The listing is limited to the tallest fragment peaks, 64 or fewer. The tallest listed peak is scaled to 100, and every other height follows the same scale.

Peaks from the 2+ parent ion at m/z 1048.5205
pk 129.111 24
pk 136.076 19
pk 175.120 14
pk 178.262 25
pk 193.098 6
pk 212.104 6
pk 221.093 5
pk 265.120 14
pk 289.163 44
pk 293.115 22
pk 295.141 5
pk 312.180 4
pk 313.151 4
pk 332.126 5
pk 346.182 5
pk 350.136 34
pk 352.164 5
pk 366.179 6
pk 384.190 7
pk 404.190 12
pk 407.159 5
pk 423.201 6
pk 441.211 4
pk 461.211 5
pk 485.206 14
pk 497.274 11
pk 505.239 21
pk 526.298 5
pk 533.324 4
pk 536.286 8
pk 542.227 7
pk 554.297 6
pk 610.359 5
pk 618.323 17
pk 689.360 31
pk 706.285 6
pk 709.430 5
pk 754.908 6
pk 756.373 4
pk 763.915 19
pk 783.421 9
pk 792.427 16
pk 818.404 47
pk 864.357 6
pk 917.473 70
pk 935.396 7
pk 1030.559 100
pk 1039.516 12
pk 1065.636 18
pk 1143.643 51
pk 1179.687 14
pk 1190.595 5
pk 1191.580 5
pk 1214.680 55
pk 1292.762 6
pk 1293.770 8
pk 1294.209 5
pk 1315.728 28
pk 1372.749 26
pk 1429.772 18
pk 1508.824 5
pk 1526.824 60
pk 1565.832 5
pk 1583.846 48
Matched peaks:
136.076 → immonium Y
175.120 → y(1)
193.098 → internal-GY-CO
212.104 → internal-GPG
221.093 → internal-GY
265.120 → a(2)
289.163 → y(2)
293.115 → b(2)
313.151 → internal-PGGT
332.126 → b(3)-H2O
350.136 → b(3)
384.190 → internal-PGGTA
404.190 → y(3)
407.159 → internal-EGYG
497.274 → internal-PGGTAI
505.239 → y(4)
618.323 → y(5)
689.360 → y(6)
706.285 → b(7)-H2O
754.908 → y(15)-H2O++
763.915 → y(15)++
783.421 → y(16)-H2O++
792.427 → y(16)++
818.404 → y(7)
864.357 → b(9)-H2O
917.473 → y(8)
935.396 → b(10)-H2O
1030.559 → y(9)
1039.516 → precursor-H2O++
1143.643 → y(10)
1214.680 → y(11)
1315.728 → y(12)
1372.749 → y(13)
1429.772 → y(14)
1508.824 → y(15)-H2O
1526.824 → y(15)
1565.832 → y(16)-H2O
1583.846 → y(16)
Assignment: YEGYGPGGTAIIVEALTDNR (confidence 99%)
Formula: C92H142N24O32
Calculated mass: 2095.0222 Da
Matched intensity: 81%
Bond coverage: 18 of 19
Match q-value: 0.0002
Taxon: Rhizobium etli
Measured neutral mass: 2095.026 Da

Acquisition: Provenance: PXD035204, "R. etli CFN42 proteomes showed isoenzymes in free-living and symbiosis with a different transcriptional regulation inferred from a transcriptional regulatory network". This sample is of Rhizobium etli CFN 42 origin. The sample: strain: CFN42; material: bacteroids from root nodules; setting: symbiosis with Phaseolus vulgaris; time: 18 days post-inoculation. Digest: trypsin. Spectra were recorded on LTQ using HCD fragmentation.